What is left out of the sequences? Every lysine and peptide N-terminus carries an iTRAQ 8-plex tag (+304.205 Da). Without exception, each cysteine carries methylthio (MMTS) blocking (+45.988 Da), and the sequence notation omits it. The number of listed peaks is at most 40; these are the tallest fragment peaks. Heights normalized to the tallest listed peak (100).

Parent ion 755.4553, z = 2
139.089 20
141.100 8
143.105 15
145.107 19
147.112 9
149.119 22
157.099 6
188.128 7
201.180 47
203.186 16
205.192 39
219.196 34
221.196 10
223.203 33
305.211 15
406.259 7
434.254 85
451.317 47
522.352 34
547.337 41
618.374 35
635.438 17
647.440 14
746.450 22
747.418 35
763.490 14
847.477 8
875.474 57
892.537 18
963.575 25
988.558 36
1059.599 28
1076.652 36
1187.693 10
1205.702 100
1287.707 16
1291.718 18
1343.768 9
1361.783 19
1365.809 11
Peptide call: ELAEQIAK (high, 99%)
Calculated monoisotopic mass: 1508.9024 Da; Precursor error: -4.2 ppm; Intensity explained: 54%; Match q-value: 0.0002; Observed mass: 1508.896 Da
Fragment ions: whole tag (305.211); a1 (406.259); b1 (434.254); y1 (451.317); y2 (522.352); b2 (547.337); b3 (618.374); y3 (635.438); prec-H2O²⁺ (746.450); b4 (747.418); y4 (763.490); a5 (847.477); b5 (875.474); y5 (892.537); y6 (963.575); b6 (988.558); b7 (1059.599); y7 (1076.652)

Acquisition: The study covers Lupinus albus and Lupinus mutabilis. Protease: trypsin. What were the spectra measured on? Q Exactive.